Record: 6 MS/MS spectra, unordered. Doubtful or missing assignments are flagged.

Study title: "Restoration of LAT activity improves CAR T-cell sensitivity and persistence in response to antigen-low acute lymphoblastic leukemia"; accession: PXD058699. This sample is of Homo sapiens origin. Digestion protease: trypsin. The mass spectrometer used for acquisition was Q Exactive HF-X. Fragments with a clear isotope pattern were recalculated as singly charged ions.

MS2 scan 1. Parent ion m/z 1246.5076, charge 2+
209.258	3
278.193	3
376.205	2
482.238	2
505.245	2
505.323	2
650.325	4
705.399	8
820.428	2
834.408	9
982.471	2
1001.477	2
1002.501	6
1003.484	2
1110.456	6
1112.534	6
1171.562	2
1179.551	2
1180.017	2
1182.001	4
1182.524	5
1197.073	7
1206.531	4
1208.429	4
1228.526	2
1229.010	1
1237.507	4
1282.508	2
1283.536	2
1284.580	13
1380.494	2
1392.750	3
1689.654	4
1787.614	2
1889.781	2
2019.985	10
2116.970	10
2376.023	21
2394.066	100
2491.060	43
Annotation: 278.193 = y2; 376.205 = b4-H3PO4; 505.245 = b5-H3PO4; 505.323 = y4; 705.399 = y6; 820.428 = y7; 1110.456 = b11-H3PO4; 1112.534 = y9; 1208.429 = b11; 1237.507 = p-H2O++; 1282.508 = b13-H3PO4; 1284.580 = y11; 1380.494 = b13; 1689.654 = b16-H3PO4; 1787.614 = b16; 1889.781 = y17
Putative peptide: GR[+6.0201]SS[+79.9663]ESSC[+57.0215]GVDGDYEDAELNPR[+6.0201], probability 0.45; or GR[+6.0201]S[+79.9663]SESSC[+57.0215]GVDGDYEDAELNPR[+6.0201], probability 0.35; or anything else, probability 0.20
The peaks do not settle the modification site.
Measured neutral mass: 2491.001 Da

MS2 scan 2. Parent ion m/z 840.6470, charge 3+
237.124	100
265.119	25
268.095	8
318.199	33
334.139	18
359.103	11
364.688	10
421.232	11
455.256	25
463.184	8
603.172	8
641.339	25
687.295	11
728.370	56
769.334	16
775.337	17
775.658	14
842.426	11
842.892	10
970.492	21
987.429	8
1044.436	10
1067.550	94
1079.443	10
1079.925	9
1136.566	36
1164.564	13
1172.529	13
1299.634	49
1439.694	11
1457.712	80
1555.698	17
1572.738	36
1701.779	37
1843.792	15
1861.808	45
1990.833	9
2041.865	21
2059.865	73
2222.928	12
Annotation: 237.124 = a2; 265.119 = b2; 318.199 = y2; 334.139 = b3-H3PO4; 364.688 = y5++; 421.232 = y6++; 455.256 = y3; 463.184 = b4-H3PO4; 641.339 = y4; 728.370 = y5; 769.334 = y12-H2O++; 970.492 = y7; 1067.550 = y8; 1136.566 = y9-H3PO4; 1299.634 = y10-H3PO4; 1457.712 = y12-H3PO4; 1572.738 = y13-H3PO4; 1701.779 = y14-H3PO4; 1861.808 = y15-H3PO4; 1990.833 = y16-H3PO4
Putative peptide: TYS[+79.9663]EC[+57.0215]EDGTYS[+79.9663]PEISWHHR[+6.0201], probability 0.95
PTMs: phosphorylation on S3, carbamidomethylation on C5, phosphorylation on S11 and a heavy SILAC label on R19
Measured neutral mass: 2518.919 Da
Order taken from the database: T1-Y2, S3-S11, H18-R19

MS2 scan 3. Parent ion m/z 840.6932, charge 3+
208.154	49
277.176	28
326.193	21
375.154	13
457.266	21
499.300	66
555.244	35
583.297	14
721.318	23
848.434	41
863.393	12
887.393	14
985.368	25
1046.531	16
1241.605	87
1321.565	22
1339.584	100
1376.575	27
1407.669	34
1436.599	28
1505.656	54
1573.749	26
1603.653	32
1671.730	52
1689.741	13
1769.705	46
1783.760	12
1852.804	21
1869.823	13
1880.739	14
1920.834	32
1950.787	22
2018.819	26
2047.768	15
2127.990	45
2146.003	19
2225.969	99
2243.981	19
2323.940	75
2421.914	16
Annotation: 848.434 = y8; 863.393 = b8; 1046.531 = y10; 1376.575 = b13-H3PO4; 1671.730 = b16-H3PO4; 1769.705 = b16; 1880.739 = b18-NH3
Putative peptide: AR[+6.0201]QEEGADAS[+79.9663]EEDPTPAGEEDVK[+4.0251], probability 0.60; or anything else, probability 0.40
Measured neutral mass: 2519.058 Da

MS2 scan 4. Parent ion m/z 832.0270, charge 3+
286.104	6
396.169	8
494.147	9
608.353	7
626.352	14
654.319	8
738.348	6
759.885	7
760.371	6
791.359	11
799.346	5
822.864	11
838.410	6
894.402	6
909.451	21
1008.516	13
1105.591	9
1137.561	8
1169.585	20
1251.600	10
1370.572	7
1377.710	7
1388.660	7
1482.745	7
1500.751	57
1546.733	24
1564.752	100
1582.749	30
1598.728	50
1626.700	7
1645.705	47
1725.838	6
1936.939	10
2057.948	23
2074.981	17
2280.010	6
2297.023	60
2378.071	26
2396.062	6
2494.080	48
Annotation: 286.104 = b3-H3PO4; 608.353 = y5; 838.410 = y7; 909.451 = y8; 1008.516 = y9; 1137.561 = y10; 1251.600 = y11; 1388.660 = y12; 1725.838 = y15; 1936.939 = y17; 2494.080 = p
Putative peptide: S[+79.9663]SESSPNHSLHNEVADDSQLEK[+4.0251], probability 0.35; or SSESS[+79.9663]PNHSLHNEVADDSQLEK[+4.0251], probability 0.35; or SSES[+79.9663]SPNHSLHNEVADDSQLEK[+4.0251], probability 0.10; or SS[+79.9663]ESSPNHSLHNEVADDSQLEK[+4.0251], probability 0.05
The peaks do not settle the modification site.
Measured neutral mass: 2493.059 Da

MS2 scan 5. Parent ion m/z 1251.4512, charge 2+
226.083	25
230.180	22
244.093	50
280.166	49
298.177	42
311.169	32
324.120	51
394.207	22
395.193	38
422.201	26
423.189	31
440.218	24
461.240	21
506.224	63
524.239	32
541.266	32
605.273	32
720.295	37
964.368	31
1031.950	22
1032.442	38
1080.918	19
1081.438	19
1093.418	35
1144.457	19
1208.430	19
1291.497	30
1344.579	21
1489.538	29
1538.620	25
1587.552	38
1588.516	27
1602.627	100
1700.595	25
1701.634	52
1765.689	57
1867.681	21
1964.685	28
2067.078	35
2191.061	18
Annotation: 226.083 = b2-H2O; 244.093 = b2; 280.166 = PVT-H2O internal; 298.177 = PVT internal; 311.169 = y2; 324.120 = b3-NH3; 394.207 = y3-CH4SO; 422.201 = b4-H2O; 423.189 = b4-NH3; 440.218 = b4; 461.240 = PVTY internal; 524.239 = b5-NH3; 541.266 = b5; 605.273 = y4; 720.295 = y5; 964.368 = y7; 1080.918 = y17-H3PO4++; 1093.418 = y8; 1208.430 = y9; 1291.497 = y10-H3PO4; 1700.595 = y13-H3PO4; 1964.685 = y15-H3PO4
Putative peptide: QDPVTYIS[+79.9663]ET[+79.9663]DEEDDFM[+15.9949]C[+57.0215]K[+4.0251], probability 0.85; or QDPVTY[+79.9663]IS[+79.9663]ETDEEDDFM[+15.9949]C[+57.0215]K[+4.0251], probability 0.05; or QDPVTY[+79.9663]ISET[+79.9663]DEEDDFM[+15.9949]C[+57.0215]K[+4.0251], probability 0.05
The peaks do not settle the modification site.
PTMs: phosphorylation on S8, phosphorylation on T10, oxidation on M17, carbamidomethylation on C18 and a SILAC label on K19
Measured neutral mass: 2500.888 Da
Order taken from the database: Q1-D2, P3-V4, Y6-T10, E13-D14, F16-M17, C18-K19

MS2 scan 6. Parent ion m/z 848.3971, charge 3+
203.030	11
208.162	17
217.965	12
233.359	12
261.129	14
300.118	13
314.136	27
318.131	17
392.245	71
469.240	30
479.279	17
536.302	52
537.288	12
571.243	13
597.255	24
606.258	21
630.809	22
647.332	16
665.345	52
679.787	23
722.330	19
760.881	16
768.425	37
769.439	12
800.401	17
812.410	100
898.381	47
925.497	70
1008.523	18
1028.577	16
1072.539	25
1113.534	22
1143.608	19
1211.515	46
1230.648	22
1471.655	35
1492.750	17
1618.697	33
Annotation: 208.162 = y2; 261.129 = LM[+15.9949] internal; 314.136 = PTD internal; 392.245 = y4; 479.279 = y5; 536.302 = y6; 571.243 = b5; 597.255 = b11-H2O++; 606.258 = b11++; 630.809 = b12-H3PO4++; 647.332 = y7-H2O; 665.345 = y7; 679.787 = b12++; 800.401 = b8-H3PO4; 812.410 = y8; 898.381 = b8; 925.497 = y9; 1072.539 = y10; 1113.534 = b11-H3PO4; 1211.515 = b11; 1471.655 = b13; 1618.697 = b14
Putative peptide: SGS[+79.9663]PR[+6.0201]PTEPTDFLM[+15.9949]LFEGSPSGK[+4.0251], probability 0.85; or S[+79.9663]GSPR[+6.0201]PTEPTDFLM[+15.9949]LFEGSPSGK[+4.0251], probability 0.10; or SGSPR[+6.0201]PT[+79.9663]EPTDFLM[+15.9949]LFEGSPSGK[+4.0251], probability 0.05
The peaks do not settle the modification site.
PTMs: phosphorylation on S3, a heavy SILAC label on R5, oxidation on M14 and a SILAC label on K23
Measured neutral mass: 2542.169 Da
Order taken from the database: S1-R5, P6-E8, P9-D11, P20-S21, G22-K23